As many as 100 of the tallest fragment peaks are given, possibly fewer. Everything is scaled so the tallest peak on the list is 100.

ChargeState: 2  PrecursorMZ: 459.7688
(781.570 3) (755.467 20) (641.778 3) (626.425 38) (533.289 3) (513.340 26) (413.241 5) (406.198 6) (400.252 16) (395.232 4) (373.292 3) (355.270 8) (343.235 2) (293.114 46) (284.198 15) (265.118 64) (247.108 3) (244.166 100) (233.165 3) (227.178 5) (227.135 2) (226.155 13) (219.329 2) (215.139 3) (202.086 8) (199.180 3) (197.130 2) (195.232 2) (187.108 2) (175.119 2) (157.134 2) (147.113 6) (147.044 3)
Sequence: YEILGVPK [confident]
Modified residues: none | Chemical formula: C44H71N9O12 | Error: +0.9 ppm | Intensity explained: 87% | Bond coverage: 7 of 7 | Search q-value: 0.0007
Fragment annotation: y1 (147.113); internal VP (197.130); internal IL-CO (199.180); y2-H2O (226.155); internal IL (227.178); y2 (244.166); a2 (265.118); internal ILG (284.198); b2 (293.114); y3 (343.235); y4 (400.252); b3 (406.198); internal EILG (413.241); y5 (513.340); y6 (626.425); y7 (755.467)

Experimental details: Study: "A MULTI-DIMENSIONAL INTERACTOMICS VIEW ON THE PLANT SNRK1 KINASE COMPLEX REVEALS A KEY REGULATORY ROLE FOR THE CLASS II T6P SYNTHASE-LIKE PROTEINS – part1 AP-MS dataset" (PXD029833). Species: Arabidopsis thaliana. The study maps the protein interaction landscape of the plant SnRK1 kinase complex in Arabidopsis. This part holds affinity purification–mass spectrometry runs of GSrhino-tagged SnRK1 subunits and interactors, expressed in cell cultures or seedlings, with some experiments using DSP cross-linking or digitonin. The proteins underwent trypsin digestion.